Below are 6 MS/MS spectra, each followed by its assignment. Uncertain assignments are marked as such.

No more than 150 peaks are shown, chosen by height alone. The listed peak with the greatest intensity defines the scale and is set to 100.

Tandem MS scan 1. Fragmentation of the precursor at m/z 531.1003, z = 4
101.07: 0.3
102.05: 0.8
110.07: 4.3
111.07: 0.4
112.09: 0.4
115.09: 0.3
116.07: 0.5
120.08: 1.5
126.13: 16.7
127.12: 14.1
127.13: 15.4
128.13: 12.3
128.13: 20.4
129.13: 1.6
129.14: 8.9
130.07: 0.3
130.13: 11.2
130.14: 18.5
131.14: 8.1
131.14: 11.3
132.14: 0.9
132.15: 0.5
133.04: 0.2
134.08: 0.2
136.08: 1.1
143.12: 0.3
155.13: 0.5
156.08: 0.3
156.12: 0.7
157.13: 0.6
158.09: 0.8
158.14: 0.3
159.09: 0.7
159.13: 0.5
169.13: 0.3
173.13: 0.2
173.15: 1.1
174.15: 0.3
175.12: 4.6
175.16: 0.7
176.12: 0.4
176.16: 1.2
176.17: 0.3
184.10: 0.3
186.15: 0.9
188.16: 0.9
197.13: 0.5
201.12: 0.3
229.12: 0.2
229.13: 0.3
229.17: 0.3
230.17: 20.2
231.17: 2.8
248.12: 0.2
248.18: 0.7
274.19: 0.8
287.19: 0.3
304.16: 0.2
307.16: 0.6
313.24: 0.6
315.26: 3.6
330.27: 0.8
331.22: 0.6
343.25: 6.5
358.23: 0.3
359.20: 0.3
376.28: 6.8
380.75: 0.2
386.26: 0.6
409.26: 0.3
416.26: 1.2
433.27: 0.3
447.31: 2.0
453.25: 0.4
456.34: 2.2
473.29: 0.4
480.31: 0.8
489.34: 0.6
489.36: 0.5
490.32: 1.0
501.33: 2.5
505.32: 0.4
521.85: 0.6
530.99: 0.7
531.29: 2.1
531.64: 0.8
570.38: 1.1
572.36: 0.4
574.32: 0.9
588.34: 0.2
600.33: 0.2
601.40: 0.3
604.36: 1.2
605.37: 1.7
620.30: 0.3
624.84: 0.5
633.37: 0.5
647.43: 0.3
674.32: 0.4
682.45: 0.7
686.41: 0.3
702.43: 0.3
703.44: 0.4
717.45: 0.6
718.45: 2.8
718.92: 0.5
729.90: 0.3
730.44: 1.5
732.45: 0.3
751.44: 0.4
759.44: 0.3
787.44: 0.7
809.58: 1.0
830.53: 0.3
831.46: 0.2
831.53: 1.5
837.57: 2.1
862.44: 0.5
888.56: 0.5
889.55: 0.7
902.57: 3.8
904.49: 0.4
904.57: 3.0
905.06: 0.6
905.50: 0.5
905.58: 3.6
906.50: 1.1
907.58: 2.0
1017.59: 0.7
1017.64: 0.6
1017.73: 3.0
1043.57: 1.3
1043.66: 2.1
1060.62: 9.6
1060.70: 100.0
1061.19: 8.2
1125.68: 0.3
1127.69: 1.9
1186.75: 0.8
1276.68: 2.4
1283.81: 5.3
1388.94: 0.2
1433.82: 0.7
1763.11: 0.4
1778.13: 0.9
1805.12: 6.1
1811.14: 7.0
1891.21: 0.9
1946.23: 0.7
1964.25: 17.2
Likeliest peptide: [TMT6plex]-LHK[TMT6plex]PPK[TMT6plex]VQEK[TMT6plex] with an M+1 precursor, probability 50%; alternatively none of these, probability 50%
What each peak is:
1060.70 precursor(2+)
128.13 reporter
230.17 intact tag
130.14 reporter
126.13 reporter
127.13 reporter
127.12 reporter
128.13 reporter
131.14 reporter
130.13 reporter
129.14 reporter
1061.19 precursor(2+) 13C
131.14 reporter
376.28 y1
343.25 b1
1283.81 y7
110.07 imm(H)
315.26 a1
231.17 intact tag 13C
837.57 b3
129.13 reporter
809.58 a3
1778.13 y9
132.14 reporter 13C
1186.75 y6
480.31 b2
102.05 imm(E)
132.15 reporter 13C
633.37 y3
111.07 imm(H) 13C
505.32 y2
732.45 y4
101.07 imm(Q)
1388.94 b6

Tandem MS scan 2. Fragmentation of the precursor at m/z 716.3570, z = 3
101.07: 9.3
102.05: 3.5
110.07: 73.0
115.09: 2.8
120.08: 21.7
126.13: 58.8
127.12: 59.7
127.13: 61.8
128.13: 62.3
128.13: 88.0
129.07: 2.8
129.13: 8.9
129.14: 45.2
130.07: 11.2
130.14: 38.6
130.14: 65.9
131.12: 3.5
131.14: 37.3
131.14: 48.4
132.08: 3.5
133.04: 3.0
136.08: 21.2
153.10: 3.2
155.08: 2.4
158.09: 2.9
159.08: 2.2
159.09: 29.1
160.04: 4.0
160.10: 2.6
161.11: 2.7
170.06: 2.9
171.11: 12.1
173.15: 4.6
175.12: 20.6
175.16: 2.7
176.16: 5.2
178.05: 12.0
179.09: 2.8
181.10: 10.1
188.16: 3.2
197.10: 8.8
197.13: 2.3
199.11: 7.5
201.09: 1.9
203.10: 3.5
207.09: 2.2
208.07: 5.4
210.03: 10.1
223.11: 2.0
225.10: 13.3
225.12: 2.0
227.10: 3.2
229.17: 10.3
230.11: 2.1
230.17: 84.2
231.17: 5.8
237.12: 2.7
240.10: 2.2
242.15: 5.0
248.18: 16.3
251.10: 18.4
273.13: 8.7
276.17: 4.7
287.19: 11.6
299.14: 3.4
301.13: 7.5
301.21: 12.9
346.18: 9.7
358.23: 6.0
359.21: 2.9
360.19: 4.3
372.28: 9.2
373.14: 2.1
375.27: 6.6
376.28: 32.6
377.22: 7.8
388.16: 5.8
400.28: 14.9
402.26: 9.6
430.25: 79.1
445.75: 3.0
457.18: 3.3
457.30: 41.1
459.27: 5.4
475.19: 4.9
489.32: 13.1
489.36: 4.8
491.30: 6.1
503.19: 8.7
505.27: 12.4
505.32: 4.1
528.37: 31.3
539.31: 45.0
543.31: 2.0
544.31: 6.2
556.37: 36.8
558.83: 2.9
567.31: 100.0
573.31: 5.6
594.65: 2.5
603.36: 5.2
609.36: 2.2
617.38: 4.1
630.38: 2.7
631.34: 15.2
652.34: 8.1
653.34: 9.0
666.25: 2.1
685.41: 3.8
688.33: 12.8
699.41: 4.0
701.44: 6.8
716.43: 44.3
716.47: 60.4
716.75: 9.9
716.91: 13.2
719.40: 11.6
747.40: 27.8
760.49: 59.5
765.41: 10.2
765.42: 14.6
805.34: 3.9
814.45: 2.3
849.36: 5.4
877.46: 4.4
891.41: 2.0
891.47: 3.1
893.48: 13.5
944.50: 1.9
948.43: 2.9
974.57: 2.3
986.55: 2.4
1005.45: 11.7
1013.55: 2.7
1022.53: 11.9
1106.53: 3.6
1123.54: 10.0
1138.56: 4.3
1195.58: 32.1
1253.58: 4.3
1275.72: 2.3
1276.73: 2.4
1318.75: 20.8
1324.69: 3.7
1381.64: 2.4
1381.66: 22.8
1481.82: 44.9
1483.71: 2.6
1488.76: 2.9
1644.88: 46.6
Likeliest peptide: [TMT6plex]-AEHPTWGDEQLFQTTR with an M+2 precursor, probability 99%
Chemical formula: C92[13C]4H142N25[15N]O30
What each peak is:
567.31 b3
128.13 reporter
230.17 intact tag
430.25 b2
110.07 imm(H)
130.14 reporter
128.13 reporter
127.13 reporter
127.12 reporter
126.13 reporter
131.14 reporter
129.14 reporter
539.31 a3
130.14 reporter
131.14 reporter
159.09 imm(W)
747.40 b5-18
120.08 imm(F)
175.12 y1
765.42 y6
893.48 y7
301.21 b1
505.27 y4
1022.53 y8
765.41 b5
1123.54 b8
402.26 a2
101.07 imm(Q)
653.34 y5 13C
129.13 reporter
652.34 y5
377.22 y3
231.17 intact tag 13C
276.17 y2
360.19 y3-17
102.05 imm(E)
158.09 y1-17
160.10 imm(W) 13C
373.14 internal DEQ

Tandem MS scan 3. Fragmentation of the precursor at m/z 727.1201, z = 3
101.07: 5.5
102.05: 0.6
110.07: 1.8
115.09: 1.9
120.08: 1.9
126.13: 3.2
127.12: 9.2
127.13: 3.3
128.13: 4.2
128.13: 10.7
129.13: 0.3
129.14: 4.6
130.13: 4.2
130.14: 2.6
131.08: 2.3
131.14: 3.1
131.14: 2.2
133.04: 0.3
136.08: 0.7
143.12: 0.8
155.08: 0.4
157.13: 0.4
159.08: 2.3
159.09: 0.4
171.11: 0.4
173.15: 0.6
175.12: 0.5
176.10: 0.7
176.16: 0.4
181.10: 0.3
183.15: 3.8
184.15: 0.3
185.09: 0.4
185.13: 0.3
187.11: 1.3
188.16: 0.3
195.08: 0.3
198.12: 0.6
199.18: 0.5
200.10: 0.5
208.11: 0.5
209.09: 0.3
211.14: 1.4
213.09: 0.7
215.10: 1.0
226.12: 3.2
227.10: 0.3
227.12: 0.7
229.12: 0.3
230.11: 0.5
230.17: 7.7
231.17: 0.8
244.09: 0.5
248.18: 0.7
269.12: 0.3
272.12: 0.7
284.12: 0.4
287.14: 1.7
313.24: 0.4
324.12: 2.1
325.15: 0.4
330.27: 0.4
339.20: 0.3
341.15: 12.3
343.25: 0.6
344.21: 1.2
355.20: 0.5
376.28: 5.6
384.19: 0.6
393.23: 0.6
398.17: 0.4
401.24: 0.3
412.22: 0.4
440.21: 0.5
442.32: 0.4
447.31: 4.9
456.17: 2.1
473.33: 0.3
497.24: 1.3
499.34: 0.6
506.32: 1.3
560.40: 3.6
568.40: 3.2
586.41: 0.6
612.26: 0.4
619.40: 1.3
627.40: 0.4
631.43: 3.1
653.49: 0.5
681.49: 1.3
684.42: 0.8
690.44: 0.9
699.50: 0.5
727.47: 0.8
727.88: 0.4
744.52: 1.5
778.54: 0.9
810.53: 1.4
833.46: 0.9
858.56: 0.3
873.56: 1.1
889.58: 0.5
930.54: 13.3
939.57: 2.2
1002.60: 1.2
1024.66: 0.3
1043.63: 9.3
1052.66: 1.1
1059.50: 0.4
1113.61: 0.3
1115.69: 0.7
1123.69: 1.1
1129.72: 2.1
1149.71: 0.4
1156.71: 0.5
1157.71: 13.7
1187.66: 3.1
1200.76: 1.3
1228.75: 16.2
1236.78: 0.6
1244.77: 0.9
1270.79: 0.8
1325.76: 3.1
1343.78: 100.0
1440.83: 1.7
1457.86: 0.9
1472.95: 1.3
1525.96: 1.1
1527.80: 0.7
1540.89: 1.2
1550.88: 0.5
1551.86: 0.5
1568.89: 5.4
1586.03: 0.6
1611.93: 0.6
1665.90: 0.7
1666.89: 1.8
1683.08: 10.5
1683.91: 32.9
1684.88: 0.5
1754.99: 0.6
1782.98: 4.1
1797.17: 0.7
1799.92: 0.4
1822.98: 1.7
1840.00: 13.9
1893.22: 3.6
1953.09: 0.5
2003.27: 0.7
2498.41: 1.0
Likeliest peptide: SAQPLPLK[TMT6plex]IEELALAK[TMT6plex], probability 90%
Chemical formula: C95[13C]8H177N21[15N]2O27; Precursor mass error: -0.4 ppm
What each peak is:
128.13 reporter
1683.08 y11
127.12 reporter
230.17 intact tag
376.28 y1
101.07 imm(Q)
447.31 y2
129.14 reporter
130.13 reporter
128.13 reporter
1893.22 y13
560.40 y3
127.13 reporter
126.13 reporter
631.43 y4
131.14 reporter
130.14 reporter
159.08 b2
131.14 reporter
287.14 b3
744.52 y5
1472.95 y9
1002.60 y7
873.56 y6
231.17 intact tag 13C
1115.69 y8
2003.27 y14-18
102.05 imm(E)
1586.03 y10
384.19 b4
889.58 y12-18(2+)
269.12 b3-18
129.13 reporter

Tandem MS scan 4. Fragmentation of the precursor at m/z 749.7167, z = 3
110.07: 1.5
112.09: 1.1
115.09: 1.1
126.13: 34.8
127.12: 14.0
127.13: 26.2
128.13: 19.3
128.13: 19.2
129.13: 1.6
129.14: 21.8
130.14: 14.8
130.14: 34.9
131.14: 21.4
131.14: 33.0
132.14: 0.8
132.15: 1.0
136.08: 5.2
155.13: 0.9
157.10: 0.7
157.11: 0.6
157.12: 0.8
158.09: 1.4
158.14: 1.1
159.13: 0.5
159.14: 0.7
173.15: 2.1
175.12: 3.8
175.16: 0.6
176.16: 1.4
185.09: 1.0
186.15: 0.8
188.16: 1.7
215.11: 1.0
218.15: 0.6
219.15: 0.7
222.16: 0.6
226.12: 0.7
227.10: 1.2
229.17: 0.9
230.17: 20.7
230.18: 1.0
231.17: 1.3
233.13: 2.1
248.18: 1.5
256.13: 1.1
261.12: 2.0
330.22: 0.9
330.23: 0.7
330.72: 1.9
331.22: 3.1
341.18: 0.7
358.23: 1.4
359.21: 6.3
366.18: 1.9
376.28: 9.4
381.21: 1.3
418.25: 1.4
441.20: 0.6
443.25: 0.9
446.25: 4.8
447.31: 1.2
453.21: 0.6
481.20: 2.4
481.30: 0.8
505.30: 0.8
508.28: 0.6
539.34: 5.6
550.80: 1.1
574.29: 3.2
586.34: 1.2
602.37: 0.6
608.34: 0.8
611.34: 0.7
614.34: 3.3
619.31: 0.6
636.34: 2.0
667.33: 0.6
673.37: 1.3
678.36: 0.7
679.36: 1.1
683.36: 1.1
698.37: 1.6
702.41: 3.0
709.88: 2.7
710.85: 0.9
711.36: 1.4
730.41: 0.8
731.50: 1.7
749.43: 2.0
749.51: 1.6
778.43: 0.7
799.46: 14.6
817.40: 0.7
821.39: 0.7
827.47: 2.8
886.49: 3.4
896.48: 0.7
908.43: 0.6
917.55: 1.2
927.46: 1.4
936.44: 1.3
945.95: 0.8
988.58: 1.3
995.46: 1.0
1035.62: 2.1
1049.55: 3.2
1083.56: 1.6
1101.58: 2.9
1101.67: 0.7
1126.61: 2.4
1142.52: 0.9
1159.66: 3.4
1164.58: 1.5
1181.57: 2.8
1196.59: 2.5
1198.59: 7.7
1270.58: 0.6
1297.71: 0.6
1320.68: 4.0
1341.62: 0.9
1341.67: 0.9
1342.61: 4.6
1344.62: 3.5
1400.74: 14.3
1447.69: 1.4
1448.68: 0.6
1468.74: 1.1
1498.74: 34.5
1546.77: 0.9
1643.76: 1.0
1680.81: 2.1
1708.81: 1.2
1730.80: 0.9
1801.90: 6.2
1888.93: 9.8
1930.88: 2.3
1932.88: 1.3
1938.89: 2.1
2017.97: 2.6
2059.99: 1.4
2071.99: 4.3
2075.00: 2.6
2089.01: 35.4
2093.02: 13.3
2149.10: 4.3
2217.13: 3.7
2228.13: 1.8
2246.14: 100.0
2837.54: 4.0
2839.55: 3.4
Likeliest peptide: [TMT6plex]-Q[Deamidated]SPASPERDYSPYYK[TMT6plex], probability 99%
Chemical formula: C96[13C]8H153N21[15N]2O32; Precursor mass error: +1.0 ppm
What each peak is:
130.14 reporter
126.13 reporter
131.14 reporter
127.13 reporter
129.14 reporter
131.14 reporter
230.17 intact tag
128.13 reporter
128.13 reporter
130.14 reporter
799.46 y4
127.12 reporter
1888.93 y14
376.28 y1
1198.59 b9
359.21 b1
1801.90 y13
539.34 y2
136.08 imm(Y)
446.25 b2
1320.68 y8
1344.62 b10-17
886.49 y5
614.34 b4
1049.55 y6
331.22 a1
702.41 y3
1181.57 b9-17
1680.81 a13
1083.56 b8
129.13 reporter
1164.58 y7
418.25 a2
927.46 b7
231.17 intact tag 13C
936.44 b14(2+)
1708.81 b13
586.34 a4
112.09 imm(R-17)
683.36 b5-18
256.13 internal SPA
132.15 reporter 13C
1546.77 y10
132.14 reporter 13C
817.40 y11(2+)

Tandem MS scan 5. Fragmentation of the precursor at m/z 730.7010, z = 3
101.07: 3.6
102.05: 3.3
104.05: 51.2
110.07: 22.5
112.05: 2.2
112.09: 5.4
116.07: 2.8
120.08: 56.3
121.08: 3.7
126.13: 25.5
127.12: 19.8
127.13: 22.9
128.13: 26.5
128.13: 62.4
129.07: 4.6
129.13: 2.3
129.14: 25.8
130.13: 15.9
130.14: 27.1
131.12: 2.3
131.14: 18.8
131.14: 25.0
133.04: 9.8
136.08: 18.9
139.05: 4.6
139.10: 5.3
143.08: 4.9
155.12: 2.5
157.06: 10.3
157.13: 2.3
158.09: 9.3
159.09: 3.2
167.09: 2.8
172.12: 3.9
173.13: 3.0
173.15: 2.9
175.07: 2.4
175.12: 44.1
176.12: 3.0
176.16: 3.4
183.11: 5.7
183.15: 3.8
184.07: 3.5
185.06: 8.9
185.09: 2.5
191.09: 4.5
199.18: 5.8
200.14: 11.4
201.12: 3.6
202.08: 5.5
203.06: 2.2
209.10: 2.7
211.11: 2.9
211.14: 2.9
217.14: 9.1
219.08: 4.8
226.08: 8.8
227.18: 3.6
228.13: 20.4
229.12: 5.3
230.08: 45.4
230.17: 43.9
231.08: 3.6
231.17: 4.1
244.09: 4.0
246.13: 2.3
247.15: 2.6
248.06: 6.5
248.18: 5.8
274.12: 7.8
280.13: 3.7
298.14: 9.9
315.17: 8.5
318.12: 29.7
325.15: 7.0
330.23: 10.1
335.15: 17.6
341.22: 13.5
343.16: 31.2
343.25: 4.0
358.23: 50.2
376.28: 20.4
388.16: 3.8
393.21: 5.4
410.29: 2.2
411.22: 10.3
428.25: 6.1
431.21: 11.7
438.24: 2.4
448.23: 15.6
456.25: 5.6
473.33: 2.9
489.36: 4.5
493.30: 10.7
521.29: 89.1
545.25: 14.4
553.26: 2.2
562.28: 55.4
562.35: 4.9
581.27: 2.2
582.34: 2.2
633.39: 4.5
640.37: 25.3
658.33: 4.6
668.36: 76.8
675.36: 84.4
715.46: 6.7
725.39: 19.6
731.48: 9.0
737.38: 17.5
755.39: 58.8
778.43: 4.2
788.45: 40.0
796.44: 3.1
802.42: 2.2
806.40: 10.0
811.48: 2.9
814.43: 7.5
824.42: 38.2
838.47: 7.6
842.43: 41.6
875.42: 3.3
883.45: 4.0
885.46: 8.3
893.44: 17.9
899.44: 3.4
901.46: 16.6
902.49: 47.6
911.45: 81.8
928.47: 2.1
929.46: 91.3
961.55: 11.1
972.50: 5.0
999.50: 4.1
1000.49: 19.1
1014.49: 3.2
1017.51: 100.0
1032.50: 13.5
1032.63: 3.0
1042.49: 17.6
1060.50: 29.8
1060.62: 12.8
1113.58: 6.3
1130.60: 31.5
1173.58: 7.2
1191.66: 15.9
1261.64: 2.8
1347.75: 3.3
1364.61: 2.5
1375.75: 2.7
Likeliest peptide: [TMT6plex]-QYFSSSMLN[Deamidated]NIINLC[Carbamidomethyl]R, probability 98%
Chemical formula: C92[13C]4H153N24[15N]O29S2; Precursor mass error: -0.0 ppm
What each peak is:
1017.51 y8
929.46 b6
521.29 b2
675.36 y5
911.45 b6-18
668.36 b3
128.13 reporter
755.39 b4
120.08 imm(F)
562.28 y4
104.05 imm(M)
358.23 b1
902.49 y7
230.08 internal N[Deamidated]N
175.12 y1
230.17 intact tag
842.43 b5
788.45 y6
824.42 b5-18
1130.60 y9
343.16 internal LN[Deamidated]N
1060.50 b7
318.12 y2-17
130.14 reporter
128.13 reporter
129.14 reporter
126.13 reporter
640.37 a3
131.14 reporter
127.13 reporter
228.13 internal NI
127.12 reporter
1000.49 y8-17
136.08 imm(Y)
131.14 reporter
1042.49 b7-18
335.15 y2
737.38 b4-18
901.46 a6
130.13 reporter
448.23 y3
545.25 y4-17
1032.50 a7
341.22 internal NII
431.21 y3-17
200.14 internal NI-28
493.30 a2
157.06 internal SS-18
330.23 a1
133.04 imm(C(cam))
158.09 y1-17
885.46 y7-17
814.43 a5
1173.58 b8
1113.58 y9-17
199.18 internal II-28
456.25 internal LN[Deamidated]NI
202.08 internal N[Deamidated]N-28
112.09 imm(R-17)
229.12 internal LN[Deamidated]
219.08 internal SM
658.33 y5-17
191.09 internal SM-28
231.17 intact tag 13C
388.16 internal NLC[Carbamidomethyl]
121.08 imm(F) 13C
201.12 internal LN[Deamidated]-28
231.08 internal N[Deamidated]N 13C
227.18 internal II
101.07 imm(Q)
176.12 y1 13C
1261.64 y10
175.07 internal SS
129.13 reporter

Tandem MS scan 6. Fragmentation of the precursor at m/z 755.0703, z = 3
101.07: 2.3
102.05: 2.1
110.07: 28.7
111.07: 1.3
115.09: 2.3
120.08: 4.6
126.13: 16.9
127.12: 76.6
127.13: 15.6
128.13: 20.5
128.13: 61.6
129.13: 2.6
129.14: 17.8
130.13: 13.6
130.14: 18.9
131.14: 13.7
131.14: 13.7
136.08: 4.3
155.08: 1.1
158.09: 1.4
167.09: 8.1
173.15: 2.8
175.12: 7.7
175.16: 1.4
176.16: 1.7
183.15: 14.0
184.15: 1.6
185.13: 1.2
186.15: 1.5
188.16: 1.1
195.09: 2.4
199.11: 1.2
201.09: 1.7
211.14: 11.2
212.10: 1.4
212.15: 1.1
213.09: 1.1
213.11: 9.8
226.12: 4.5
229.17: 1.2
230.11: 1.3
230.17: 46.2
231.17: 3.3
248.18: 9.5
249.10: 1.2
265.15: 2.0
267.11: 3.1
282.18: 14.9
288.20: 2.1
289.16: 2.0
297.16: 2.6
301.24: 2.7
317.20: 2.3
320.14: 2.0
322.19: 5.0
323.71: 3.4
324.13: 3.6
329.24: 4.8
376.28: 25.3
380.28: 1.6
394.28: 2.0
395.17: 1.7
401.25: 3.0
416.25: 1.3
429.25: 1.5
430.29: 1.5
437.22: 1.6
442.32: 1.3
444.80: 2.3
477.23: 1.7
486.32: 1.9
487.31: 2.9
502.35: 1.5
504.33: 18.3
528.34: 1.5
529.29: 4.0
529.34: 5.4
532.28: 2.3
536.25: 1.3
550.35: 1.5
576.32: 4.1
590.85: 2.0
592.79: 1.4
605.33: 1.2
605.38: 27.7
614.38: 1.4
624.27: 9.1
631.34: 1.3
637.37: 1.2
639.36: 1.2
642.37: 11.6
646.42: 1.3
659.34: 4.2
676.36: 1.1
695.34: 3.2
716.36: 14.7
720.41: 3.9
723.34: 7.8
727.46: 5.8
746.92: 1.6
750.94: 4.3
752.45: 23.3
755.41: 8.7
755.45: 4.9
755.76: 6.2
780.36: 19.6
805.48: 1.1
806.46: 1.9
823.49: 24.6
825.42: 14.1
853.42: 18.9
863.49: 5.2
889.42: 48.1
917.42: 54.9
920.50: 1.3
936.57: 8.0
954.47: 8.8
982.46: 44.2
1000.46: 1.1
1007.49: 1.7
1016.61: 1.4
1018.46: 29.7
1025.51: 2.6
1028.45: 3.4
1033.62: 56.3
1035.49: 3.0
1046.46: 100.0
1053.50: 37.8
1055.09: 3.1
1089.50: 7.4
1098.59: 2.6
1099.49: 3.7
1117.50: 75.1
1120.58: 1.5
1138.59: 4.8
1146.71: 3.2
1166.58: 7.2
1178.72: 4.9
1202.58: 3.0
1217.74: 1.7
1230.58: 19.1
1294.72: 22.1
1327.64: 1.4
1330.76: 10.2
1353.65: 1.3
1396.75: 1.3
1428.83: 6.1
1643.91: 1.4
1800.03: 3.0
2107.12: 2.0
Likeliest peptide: [TMT6plex]-SC[Carbamidomethyl]M[Oxidation]VGHEALPLAFTQK[TMT6plex], probability 99%
Chemical formula: C94[13C]8H165N23[15N]2O28S2; Precursor mass error: -0.7 ppm
What each peak is:
1046.46 b7
127.12 reporter
1117.50 b8
128.13 reporter
1033.62 y7
917.42 b6
889.42 a6
230.17 intact tag
982.46 b7-64
1053.50 b8-64
1018.46 a7
110.07 imm(H)
605.38 y3
376.28 y1
823.49 y5
752.45 y4
128.13 reporter
780.36 b5
1230.58 b9
130.14 reporter
853.42 b6-64
504.33 y2
129.14 reporter
126.13 reporter
127.13 reporter
282.18 internal ALP
716.36 b5-64
183.15 internal LP-28
131.14 reporter
131.14 reporter
130.13 reporter
211.14 internal LP
624.27 b3
167.09 internal GH-28
936.57 y6
723.34 b4
1089.50 a8
1166.58 b9-64
120.08 imm(F)
659.34 b4-64
1099.49 b8-18
324.13 internal GHE
1028.45 b7-18
231.17 intact tag 13C
695.34 a4
1146.71 y8
267.11 internal HE
1202.58 a9
487.31 y2-17
129.13 reporter
195.09 internal GH
101.07 imm(Q)
317.20 b1
102.05 imm(E)
806.46 y5-17
486.32 y2-18
477.23 b2
395.17 internal GHEA
201.09 internal EA
1217.74 y9
184.15 internal LP-28 13C
429.25 internal PLAF
1327.64 b10
212.10 internal TQ-18
230.11 internal TQ
111.07 imm(H) 13C
249.10 internal HE-18
185.13 internal AL
212.15 internal LP 13C
805.48 y5-18

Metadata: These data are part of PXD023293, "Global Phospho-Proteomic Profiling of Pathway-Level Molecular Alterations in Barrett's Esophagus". The sample under study is from Homo sapiens. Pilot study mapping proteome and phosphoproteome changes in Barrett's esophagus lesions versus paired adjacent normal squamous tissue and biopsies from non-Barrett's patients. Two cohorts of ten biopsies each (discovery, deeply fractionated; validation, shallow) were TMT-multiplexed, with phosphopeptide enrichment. Proteolytic enzyme: trypsin. Instrument: Q Exactive HF-X. Note that fragments of known charge are reported as if singly charged.